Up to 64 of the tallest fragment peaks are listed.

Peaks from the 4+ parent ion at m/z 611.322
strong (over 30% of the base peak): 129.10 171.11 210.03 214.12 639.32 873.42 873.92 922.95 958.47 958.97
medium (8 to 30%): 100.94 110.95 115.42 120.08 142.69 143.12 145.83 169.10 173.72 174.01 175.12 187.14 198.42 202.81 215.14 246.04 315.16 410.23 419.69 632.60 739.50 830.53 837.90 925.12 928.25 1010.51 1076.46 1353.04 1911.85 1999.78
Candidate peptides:
1. VNTLVAVADELIKENYHDKDR, probability 0.90
Mods: none; Molecular formula: C106H172N30O36; Intensity explained: 42%; Bonds covered: 8 of 20; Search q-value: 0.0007; Stretches of unproven order: V1-N2, L4-V5, D9-K13, E14-D20
Assignments:
175.12  y1
214.12  b2
315.16  b3
410.23  b4-H2O
639.32  y16^3+
837.90  y13^2+
873.42  y14^2+
873.92  y14^2+ iso1
922.95  y15^2+
958.47  y16^2+
958.97  y16^2+ iso1
1076.46  y8

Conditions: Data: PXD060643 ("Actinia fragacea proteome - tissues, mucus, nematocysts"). The sample was obtained from Actinia fragacea. Sample details: extract: SDT buffer protein extract, trypsin digest. The enzyme used for digestion was trypsin. Data acquired on Q Exactive HF.